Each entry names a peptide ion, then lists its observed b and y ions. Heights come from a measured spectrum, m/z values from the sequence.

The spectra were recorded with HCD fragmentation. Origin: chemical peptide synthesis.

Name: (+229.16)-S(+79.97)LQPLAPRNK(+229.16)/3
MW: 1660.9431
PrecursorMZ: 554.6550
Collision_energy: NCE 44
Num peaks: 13
372.240 31 y4^2
376.276 100 y1
397.169 23 b1
407.758 18 y5^2
490.319 63 y2
510.253 7 b2
512.827 96 y7^2
576.856 22 y8^2
633.398 19 y9^2
638.311 70 b3
743.473 19 y4
814.510 12 y5
1024.646 54 y7

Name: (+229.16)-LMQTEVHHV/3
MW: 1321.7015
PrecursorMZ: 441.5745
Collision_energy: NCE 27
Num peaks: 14
118.086 6 y1
246.140 12 y4^2
255.145 43 y2
310.661 5 y5^2
343.254 57 b1
361.185 15 y6^2
392.204 32 y3
474.295 100 b2
491.272 26 y4
602.353 41 b3
620.315 30 y5
703.401 15 b4
721.363 42 y6
832.444 11 b5

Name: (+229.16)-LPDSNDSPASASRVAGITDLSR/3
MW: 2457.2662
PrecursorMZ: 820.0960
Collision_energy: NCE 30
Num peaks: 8
343.254 57 b1
375.235 29 y3
555.334 14 b3
794.426 71 y16^2
871.436 29 b6
952.477 43 y19^2
1042.526 57 b19^2
1058.517 100 y21^2

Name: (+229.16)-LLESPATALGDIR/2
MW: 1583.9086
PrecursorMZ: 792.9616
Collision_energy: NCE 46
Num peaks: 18
175.119 46 y1
288.203 100 y2
343.254 41 b1
403.230 1 y3
456.338 18 b2
460.251 1 y4
573.336 1 y5
585.381 24 b3
672.413 19 b4
745.420 1 y7
769.466 1 b5
840.503 5 b6
913.510 4 y9
941.551 2 b7
1000.542 3 y10
1012.588 1 b8
1129.585 1 y11
1242.669 1 y12

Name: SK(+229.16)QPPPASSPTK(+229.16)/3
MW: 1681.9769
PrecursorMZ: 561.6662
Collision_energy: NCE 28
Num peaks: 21
287.692 10 y3^2
331.208 3 y4^2
335.708 7 b4^2
376.276 2 y1
384.234 12 b5^2
432.761 5 b6^2
445.297 7 b2
458.769 5 y7^2
468.279 9 b7^2
477.323 3 y2
507.295 11 y8^2
511.795 7 b8^2
555.311 20 b9^2
555.821 100 y9^2
573.356 62 b3
574.376 41 y3
661.408 9 y4
748.440 11 y5
819.477 3 y6
916.530 14 y7
1013.583 6 y8